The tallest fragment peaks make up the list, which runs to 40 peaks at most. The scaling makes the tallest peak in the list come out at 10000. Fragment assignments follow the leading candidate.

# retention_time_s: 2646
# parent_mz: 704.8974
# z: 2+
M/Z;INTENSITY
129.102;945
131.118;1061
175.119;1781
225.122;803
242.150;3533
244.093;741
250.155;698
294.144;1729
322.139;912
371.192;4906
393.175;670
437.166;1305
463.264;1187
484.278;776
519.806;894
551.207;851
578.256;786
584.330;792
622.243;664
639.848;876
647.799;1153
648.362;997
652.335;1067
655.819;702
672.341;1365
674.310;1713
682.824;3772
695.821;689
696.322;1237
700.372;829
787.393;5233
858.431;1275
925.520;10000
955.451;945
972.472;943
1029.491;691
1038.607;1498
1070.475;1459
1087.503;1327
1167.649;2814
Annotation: 175.119 is y1; 225.122 is b2-NH3; 242.150 is b2; 371.192 is b3; 463.264 is y8^2; 484.278 is b4; 519.806 is y9^2; 584.330 is y10^2; 639.848 is y11-NH3^2; 648.362 is y11^2; 700.372 is y6; 925.520 is y8; 1038.607 is y9; 1167.649 is y10
Candidate peptides:
- LQELPKNSNPIR, probability 99%
Precursor mass error: -2.2 ppm | Matched intensity: 48% | Bonds covered: 6 of 11

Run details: Proteolysis was carried out with trypsin. Instrument: Orbitrap Exploris 480, HCD.